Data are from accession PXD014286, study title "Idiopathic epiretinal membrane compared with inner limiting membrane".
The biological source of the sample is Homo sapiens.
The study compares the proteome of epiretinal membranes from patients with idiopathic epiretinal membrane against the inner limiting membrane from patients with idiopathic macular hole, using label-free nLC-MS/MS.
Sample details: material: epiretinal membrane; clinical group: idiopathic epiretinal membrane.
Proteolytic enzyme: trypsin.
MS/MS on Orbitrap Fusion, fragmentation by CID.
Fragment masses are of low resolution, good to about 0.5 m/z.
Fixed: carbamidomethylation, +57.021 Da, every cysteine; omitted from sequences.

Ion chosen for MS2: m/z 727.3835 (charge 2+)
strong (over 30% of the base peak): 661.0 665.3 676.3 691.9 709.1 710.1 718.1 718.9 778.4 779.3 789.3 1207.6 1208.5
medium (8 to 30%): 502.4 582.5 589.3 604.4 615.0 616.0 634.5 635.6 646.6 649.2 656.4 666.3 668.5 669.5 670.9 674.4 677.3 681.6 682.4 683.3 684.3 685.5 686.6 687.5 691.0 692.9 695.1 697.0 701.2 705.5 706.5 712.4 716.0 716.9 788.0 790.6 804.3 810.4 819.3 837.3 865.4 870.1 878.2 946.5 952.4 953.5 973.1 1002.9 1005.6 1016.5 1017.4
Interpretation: LQFLYLSDNLLD
ID confidence: 0.80
Matched peaks: 589.3 y_5 | 665.3 b_5 | 666.3 b_5 isotope | 676.3 y_6 | 677.3 y_6 isotope | 718.1 precursor-H2O^2 | 778.4 b_6 | 779.3 b_6 isotope | 789.3 y_7 | 865.4 b_7 | 952.4 y_8 | 953.5 y_8 isotope | 1207.6 b_10